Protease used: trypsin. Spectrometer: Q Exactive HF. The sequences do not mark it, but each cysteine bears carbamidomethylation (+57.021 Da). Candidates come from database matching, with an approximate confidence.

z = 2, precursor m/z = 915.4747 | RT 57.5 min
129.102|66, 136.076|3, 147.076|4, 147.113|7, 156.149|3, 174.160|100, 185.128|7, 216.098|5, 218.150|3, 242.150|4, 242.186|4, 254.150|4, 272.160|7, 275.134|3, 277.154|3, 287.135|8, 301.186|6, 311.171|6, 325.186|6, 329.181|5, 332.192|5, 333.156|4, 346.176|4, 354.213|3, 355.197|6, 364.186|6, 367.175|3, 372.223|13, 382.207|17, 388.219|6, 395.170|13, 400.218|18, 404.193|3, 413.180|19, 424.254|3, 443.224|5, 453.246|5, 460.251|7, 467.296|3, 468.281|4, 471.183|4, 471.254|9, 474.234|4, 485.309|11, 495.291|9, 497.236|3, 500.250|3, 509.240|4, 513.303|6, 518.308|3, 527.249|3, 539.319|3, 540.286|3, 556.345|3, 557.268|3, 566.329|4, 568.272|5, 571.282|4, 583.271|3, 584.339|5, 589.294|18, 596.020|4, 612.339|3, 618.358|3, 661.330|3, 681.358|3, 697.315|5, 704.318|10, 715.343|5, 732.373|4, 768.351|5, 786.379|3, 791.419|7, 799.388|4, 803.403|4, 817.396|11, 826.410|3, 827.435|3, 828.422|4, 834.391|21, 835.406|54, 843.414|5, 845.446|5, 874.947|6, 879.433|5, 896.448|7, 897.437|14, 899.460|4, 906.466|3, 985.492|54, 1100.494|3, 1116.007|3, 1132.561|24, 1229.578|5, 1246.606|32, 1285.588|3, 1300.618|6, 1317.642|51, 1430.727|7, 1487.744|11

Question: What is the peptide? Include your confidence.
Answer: IASAGIANFAPLDEQNAK
ID confidence: confident
Alternative assignments: n/a

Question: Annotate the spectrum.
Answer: 129.102 [y1-18] | 147.113 [y1] | 185.128 [b2] | 216.098 [int(SAG)] | 218.150 [y2] | 242.150 [int(AGI)] | 254.150 [b3-18] | 272.160 [b3] | 287.135 [int(ASAG)] | 325.186 [b4-18] | 329.181 [int(SAGI)] | 332.192 [y3] | 333.156 [int(ANF)] | 372.223 [a5] | 382.207 [b5-18] | 400.218 [b5] | 404.193 [int(ANFA)] | 443.224 [y4-17] | 460.251 [y4] | 485.309 [a6] | 495.291 [b6-18] | 513.303 [b6] | 556.345 [a7] | 566.329 [b7-18] | 571.282 [y5-18] | 583.271 [int(PLDEQ)] | 584.339 [b7] | 589.294 [y5] | 681.358 [b8-17] | 697.315 [int(PLDEQN)] | 704.318 [y6] | 799.388 [y7-18] | 817.396 [y7] | 827.435 [b9-18] | 828.422 [b9-17] | 845.446 [b9] | 896.448 [y8-18] | 897.437 [y8-17] | 899.460 [b10-17] | 906.466 [precursor-18^2] | 985.492 [y9] | 1132.561 [y10] | 1229.578 [y11-17] | 1246.606 [y11] | 1300.618 [y12-17] | 1317.642 [y12] | 1430.727 [y13] | 1487.744 [y14]

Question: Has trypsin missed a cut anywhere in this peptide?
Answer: No, none.